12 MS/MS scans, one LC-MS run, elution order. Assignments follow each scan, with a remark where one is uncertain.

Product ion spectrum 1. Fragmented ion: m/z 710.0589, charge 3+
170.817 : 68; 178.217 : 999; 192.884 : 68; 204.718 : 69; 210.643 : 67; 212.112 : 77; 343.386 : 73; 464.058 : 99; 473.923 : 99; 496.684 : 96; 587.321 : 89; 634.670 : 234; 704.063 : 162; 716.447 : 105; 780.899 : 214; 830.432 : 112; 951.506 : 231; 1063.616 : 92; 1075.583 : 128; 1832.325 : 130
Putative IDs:
1) LIK(+114.04)VHLDKAQQNNVEHK: tentative, 60%
2) none of these: tentative, 40%
Ion assignments:
780.899 y13++
830.432 y14++
951.506 y15++
634.670 y15+++
704.063 p-H2O+++

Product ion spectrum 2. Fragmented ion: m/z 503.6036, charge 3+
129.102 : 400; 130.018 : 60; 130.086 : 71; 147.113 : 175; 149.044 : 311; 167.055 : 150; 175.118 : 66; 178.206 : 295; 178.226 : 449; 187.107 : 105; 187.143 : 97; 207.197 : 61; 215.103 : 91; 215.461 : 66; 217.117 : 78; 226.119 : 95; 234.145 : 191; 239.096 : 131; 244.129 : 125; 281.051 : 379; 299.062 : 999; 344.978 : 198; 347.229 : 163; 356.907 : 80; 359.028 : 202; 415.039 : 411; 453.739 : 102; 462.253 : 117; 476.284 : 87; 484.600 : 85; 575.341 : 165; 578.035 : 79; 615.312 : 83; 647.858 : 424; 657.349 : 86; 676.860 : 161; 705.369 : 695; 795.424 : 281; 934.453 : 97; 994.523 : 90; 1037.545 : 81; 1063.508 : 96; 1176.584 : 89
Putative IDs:
1) VDK(+114.04)EKGYIDLSK: fair, 65%
2) VDKEK(+114.04)GYIDLSK: speculative, 35%
Ion assignments, taking the likeliest candidate:
147.113 y1
234.145 y2
347.229 y3
462.253 y4
575.341 y5
795.424 y7
647.858 y10++
705.369 y11++
215.103 b2
934.453 b7
129.102 y1-H2O
130.086 y1-NH3
217.117 y2-NH3
187.107 a2
615.312 DK(+114.04)EK internal

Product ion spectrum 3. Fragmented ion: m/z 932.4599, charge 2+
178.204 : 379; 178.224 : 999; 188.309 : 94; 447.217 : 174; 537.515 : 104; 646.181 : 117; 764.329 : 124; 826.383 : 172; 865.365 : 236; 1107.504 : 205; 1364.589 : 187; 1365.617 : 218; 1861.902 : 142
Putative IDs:
1) VISSIEQK(+114.04)TMADGNEK: good, 90%
Molecular formula: C76H130N22O30S | Bonds covered: 6 of 15
Ion assignments:
447.217 y4
764.329 y7
865.365 y8
1107.504 y9
1364.589 y11
826.383 y14++

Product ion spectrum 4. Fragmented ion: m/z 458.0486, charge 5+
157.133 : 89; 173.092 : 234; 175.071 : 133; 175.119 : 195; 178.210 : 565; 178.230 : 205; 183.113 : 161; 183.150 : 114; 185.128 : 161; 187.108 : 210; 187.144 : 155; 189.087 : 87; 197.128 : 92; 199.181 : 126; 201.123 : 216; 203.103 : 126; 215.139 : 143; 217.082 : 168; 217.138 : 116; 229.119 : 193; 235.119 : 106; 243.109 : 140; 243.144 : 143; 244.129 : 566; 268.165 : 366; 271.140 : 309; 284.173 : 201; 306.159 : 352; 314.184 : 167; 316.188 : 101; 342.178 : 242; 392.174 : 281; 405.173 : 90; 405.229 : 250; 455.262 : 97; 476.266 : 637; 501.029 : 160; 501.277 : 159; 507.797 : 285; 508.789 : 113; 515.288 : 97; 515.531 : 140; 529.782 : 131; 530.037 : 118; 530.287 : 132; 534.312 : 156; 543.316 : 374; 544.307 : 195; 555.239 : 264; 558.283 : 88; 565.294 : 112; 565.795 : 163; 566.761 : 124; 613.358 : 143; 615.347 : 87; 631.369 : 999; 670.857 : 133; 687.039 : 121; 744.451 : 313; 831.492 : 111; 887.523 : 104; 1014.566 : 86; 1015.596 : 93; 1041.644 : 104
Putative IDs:
1) LDSEDKDKEGKPLLK(+114.04)AVMR: good, 90%
Molecular formula: C97H168N28O33S | Bonds covered: 6 of 18
Ion assignments:
175.119 y1
306.159 y2
405.229 y3
476.266 y4
831.492 y6
229.119 b2
201.123 a2

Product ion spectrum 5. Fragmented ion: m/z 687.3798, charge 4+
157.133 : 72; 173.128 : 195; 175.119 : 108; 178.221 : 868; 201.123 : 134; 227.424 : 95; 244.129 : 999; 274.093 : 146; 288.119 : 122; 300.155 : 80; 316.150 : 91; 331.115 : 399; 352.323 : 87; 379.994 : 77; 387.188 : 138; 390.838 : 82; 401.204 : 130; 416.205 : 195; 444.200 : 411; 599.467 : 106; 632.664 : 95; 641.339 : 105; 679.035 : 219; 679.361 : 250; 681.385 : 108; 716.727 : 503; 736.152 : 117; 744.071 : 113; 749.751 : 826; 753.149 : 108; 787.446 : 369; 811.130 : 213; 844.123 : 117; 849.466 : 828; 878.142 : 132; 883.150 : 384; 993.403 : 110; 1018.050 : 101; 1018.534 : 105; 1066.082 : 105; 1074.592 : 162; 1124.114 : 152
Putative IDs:
1) VTDAIVLLDREQGGK(+114.04)DKLQAHGIR: tentative, 50%
2) VTDAIVLLDREQGGKDK(+114.04)LQAHGIR: tentative, 40%
Ion assignments, taking the likeliest candidate:
175.119 y1
681.385 y6
641.339 y16+++
1018.050 y17++
679.035 y17+++
1074.592 y18++
716.727 y18+++
1124.114 y19++
749.751 y19+++
787.446 y20+++
811.130 y21+++
849.466 y22+++
883.150 y23+++
201.123 b2
316.150 b3
387.188 b4
1066.082 y18-NH3++
173.128 a2
244.129 DK internal
288.119 TDA internal
300.155 DAI internal
401.204 TDAI internal

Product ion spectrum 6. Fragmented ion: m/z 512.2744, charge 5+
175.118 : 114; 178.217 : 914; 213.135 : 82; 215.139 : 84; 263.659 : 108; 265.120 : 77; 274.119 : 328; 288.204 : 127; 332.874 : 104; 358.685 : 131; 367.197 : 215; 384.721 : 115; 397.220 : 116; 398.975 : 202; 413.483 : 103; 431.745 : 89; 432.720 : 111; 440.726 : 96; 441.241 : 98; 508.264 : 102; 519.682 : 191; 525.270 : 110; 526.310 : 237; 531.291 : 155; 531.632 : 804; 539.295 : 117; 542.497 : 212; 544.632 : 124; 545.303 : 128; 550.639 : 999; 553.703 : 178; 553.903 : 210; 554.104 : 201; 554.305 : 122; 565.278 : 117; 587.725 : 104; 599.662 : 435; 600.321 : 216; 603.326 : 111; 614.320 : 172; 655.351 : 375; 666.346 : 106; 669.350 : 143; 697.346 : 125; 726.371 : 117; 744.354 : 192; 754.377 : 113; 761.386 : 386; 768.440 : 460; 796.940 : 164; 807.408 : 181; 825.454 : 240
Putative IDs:
1) LKEENFFGPK(+114.04)EEVKLETHIR: fair, 75%
2) LKEENFFGPKEEVK(+114.04)LETHIR: speculative, 25%
Ion assignments, taking the likeliest candidate:
175.118 y1
288.204 y2
213.135 y3++
526.310 y4
263.659 y4++
655.351 y5
768.440 y6
384.721 y6++
796.940 y12++
531.632 y12+++
825.454 y13++
550.639 y13+++
599.662 y14+++
614.320 b5
761.386 b6
744.354 b6-NH3
397.220 GPK(+114.04) internal

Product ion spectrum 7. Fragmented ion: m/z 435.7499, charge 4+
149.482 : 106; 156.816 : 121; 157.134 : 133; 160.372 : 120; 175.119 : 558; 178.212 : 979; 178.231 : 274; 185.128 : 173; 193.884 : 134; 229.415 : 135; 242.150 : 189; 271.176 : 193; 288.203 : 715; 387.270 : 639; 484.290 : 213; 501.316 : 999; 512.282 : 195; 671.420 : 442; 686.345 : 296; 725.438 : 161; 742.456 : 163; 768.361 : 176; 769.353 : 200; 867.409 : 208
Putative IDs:
1) QATK(+114.04)DAGVIAGLNVLR: good, 90%
Molecular formula: C74H130N24O24 | Bonds covered: 6 of 15
Ion assignments:
175.119 y1
288.203 y2
387.270 y3
501.316 y4
671.420 y6
742.456 y7
271.176 y2-NH3
484.290 y4-NH3
768.361 b7-H2O
769.353 b7-NH3
157.134 IA-CO internal
185.128 IA internal
242.150 IAG internal

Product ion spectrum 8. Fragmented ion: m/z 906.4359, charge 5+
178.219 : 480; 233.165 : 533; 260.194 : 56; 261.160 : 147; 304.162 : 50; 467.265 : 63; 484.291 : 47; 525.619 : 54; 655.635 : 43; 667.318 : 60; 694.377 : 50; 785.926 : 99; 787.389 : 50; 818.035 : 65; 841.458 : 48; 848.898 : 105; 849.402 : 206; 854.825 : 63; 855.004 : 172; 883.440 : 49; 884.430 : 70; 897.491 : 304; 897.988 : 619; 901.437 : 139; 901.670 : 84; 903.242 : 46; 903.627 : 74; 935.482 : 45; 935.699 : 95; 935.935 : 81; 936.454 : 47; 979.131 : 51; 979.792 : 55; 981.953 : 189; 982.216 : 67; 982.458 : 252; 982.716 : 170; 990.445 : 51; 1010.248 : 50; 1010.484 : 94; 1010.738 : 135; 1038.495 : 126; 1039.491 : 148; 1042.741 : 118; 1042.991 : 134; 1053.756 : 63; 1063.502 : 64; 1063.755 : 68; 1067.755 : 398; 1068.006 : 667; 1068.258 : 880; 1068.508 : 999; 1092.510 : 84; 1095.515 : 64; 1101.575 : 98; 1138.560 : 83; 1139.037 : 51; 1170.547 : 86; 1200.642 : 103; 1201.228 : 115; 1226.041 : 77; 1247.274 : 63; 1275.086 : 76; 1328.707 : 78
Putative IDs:
1) FITEIWHPNVDK(+114.04)NGDVC(+57.02)ISILHEPGEDKYGYEKPEER: good, 90%
Molecular formula: C201H299N53O65S | Bonds covered: 11 of 36
Ion assignments:
304.162 y2
787.389 y6
1170.547 y9
848.898 y14++
981.953 y16++
1038.495 y17++
1275.086 y21++
1201.228 y30+++
261.160 b2
1138.560 b9
883.440 b14++
990.445 y8-NH3
233.165 a2
849.402 y14++ 13C
982.458 y16++ 13C

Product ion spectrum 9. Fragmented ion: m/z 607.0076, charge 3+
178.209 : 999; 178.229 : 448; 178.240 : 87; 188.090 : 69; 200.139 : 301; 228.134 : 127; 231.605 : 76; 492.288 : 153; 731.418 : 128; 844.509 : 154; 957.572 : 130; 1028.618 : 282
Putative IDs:
1) NLVDSYVAIINK(+114.04)SIR: good, 90%
Molecular formula: C80H135N23O25 | Bonds covered: 5 of 14
Ion assignments:
731.418 y5
844.509 y6
957.572 y7
1028.618 y8
228.134 b2
200.139 a2

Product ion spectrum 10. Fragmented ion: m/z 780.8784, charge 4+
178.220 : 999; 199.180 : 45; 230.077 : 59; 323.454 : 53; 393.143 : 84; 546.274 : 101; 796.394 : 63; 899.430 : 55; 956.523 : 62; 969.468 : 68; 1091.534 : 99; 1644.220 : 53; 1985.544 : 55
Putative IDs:
1) DNYVPEVSALDQEIIEVDPDTK(+114.04)EM(+15.99)LK: tentative, 55%
2) none of these: tentative, 45%
Ion assignments:
1091.534 y8
546.274 y8++
230.077 b2
393.143 b3

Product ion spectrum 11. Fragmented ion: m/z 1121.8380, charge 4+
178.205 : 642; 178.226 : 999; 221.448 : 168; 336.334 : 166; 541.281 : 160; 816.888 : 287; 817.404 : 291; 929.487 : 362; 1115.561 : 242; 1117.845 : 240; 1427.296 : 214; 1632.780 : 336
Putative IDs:
1) K(+114.04)LEEVVQILGDKFPC(+57.02)TLVAQKIDLPEYQGEPDEISIQK: speculative, 35%
2) KLEEVVQILGDK(+114.04)FPC(+57.02)TLVAQKIDLPEYQGEPDEISIQK: speculative, 15%
3) KLEEVVQILGDKFPC(+57.02)TLVAQK(+114.04)IDLPEYQGEPDEISIQK: speculative, 10%
4) none of these: tentative, 40%
Ion assignments, taking the likeliest candidate:
929.487 y8
1115.561 y10
1632.780 y14
816.888 y14++

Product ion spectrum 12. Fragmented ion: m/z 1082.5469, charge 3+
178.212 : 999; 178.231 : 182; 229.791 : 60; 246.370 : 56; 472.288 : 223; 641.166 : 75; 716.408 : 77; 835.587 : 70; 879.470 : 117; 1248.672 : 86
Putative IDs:
1) GFVGLK(+114.04)NAGATC(+57.02)YMNSVIQQLYMIPSIR: tentative, 60%
2) none of these: tentative, 40%
Ion assignments:
472.288 y4
879.470 y7
1248.672 y10
716.408 b6

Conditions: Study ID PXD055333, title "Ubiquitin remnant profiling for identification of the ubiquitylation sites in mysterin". The specimen is from Homo sapiens. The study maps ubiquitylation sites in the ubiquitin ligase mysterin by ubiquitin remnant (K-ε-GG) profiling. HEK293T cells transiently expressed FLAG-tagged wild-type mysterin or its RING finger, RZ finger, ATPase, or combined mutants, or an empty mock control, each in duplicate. Experimental condition: strain: HEK293T; material: cells; genotype: mysterin wild type overexpression; extract: K-ε-GG ubiquitin remnant peptide enrichment. The enzyme used for digestion was trypsin. Fragmentation by HCD; spectra measured on Orbitrap Fusion Lumos.